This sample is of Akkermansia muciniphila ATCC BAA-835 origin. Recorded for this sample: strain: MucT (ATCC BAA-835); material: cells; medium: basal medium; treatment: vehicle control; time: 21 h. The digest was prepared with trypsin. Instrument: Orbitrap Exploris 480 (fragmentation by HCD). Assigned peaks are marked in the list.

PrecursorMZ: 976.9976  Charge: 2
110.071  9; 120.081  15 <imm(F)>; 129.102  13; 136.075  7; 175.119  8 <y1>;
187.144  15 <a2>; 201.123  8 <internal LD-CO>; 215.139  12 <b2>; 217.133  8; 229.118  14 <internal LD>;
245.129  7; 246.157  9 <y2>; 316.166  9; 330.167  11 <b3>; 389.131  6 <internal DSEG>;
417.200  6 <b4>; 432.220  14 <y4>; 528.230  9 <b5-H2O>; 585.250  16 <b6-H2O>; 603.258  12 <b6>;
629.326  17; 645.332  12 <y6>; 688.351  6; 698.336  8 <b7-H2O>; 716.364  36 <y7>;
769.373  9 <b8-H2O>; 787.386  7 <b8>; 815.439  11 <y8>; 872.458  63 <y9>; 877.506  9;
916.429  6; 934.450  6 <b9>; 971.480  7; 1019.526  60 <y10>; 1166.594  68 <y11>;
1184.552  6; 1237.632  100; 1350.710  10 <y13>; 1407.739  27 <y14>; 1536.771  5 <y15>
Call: TLDSEGIAFFGVANVGEAR (0.90)
Formula: C86H133N23O29 | Mass error: +8.5 ppm | Share of listed intensity explained: 70% | Cleavages seen: 14 of 18 | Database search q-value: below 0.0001 | From protein: Alanine racemase (Amuc_2011, B2UP50) | Location: 53-71 | Protein's organism: Akkermansia muciniphila | Stretches of unproven order: T1-L2, I7-A8, N14-V15, G16-E17